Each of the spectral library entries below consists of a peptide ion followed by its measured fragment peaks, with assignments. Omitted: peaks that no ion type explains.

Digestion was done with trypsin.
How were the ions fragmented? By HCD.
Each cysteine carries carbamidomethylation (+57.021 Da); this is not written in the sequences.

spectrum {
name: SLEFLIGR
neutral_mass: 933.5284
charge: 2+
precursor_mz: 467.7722
mass,int %,annotation
102.055,5,Imm-E
120.081,13,Imm-F
158.092,2,y1-NH3
173.128,100,a2
175.119,9,y1
199.180,12,internal LI-CO
201.123,35,b2
215.114,3,y2-NH3
215.139,3,internal LE-CO
227.175,7,internal LI
232.140,17,y2
243.134,3,internal LE
249.123,5,internal EF-CO
261.159,3,internal FL
277.118,6,internal EF
328.198,5,y3-NH3
330.166,9,b3
345.224,22,y3
372.191,3,internal LEF-H2O
390.202,4,internal LEF
441.282,2,y4-NH3
458.308,24,y4
605.376,54,y5
716.407,13,y6-H2O
734.419,86,y6
}
Confidence in the match: 99%

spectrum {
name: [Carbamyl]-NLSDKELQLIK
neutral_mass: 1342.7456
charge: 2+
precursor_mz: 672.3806
mass,int %,annotation
129.102,72,y1-H2O
130.086,29,y1-NH3
147.113,91,y1
158.056,67,b1
260.197,39,y2
271.140,35,b2
373.281,20,y3
537.313,35,y9(2+)
593.856,44,y10(2+)
614.423,19,y5
663.867,74,p-NH3(2+)
730.336,17,b6
743.465,33,y6
871.560,30,y7
954.454,18,b8-NH3
971.485,28,b8
986.585,44,y8
1073.619,100,y9
}
Confidence in the match: 90%

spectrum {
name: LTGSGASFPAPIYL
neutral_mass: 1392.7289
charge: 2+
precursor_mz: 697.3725
mass,int %,annotation
132.102,6,y1
136.075,100,Imm-Y
169.097,5,internal PA
183.149,29,internal PI-CO
187.144,9,a2
211.144,22,internal PI
215.139,9,b2
266.150,5,internal PAP
295.165,69,y2
374.207,10,internal PIY
379.234,6,internal PAPI
487.251,5,b6
505.302,18,y4
556.272,6,b7-H2O
673.391,10,y6
703.340,24,b8-H2O
721.350,16,b8
871.431,22,b10-H2O
889.440,43,b10
1081.565,11,b12-H2O
1099.577,19,b12
}
Confidence in the match: 99%

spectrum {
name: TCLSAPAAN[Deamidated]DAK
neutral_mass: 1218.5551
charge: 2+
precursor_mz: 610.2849
mass,int %,annotation
129.102,11,y1-H2O
147.112,17,y1
201.123,18,y2-NH3
218.149,12,y2
234.090,14,a2
254.149,40,internal LSA-H2O
262.085,62,b2
272.160,45,internal LSA
333.176,11,y3
375.169,11,b3
444.191,9,b4-H2O
448.203,16,y4
470.188,18,internal PAAN[Deamidated]D
519.240,12,y5
541.224,8,internal PAAN[Deamidated]DA
669.321,9,y7-H2O
687.329,100,y7
758.367,27,y8
845.399,68,y9
958.483,42,y10
}
Confidence in the match: 95%

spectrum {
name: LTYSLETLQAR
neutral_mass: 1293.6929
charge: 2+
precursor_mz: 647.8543
mass,int %,annotation
136.076,73,Imm-Y
175.119,9,y1
187.144,28,a2
197.128,15,b2-H2O
201.123,12,internal SL
215.139,35,b2
242.150,12,internal LQ
243.134,10,internal LE
246.156,9,y2
251.103,21,internal YS
360.192,11,b3-H2O
374.215,11,y3
447.224,15,b4-H2O
487.299,13,y4
588.347,65,y5
717.388,91,y6
830.472,53,y7
917.504,100,y8
1080.567,88,y9
1181.614,15,y10
}
Confidence in the match: 99%

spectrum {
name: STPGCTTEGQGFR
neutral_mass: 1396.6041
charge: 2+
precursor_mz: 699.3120
mass,int %,annotation
161.091,4,a2
189.087,5,b2
315.112,9,internal PGC
322.185,5,y2
564.288,22,y5
605.269,100,y11(2+)
655.790,5,y12(2+)
690.309,23,p-H2O(2+)
693.332,8,y6
794.379,13,y7
895.426,31,y8
1055.456,10,y9
1112.477,33,y10
1209.529,24,y11
}
Confidence in the match: 99%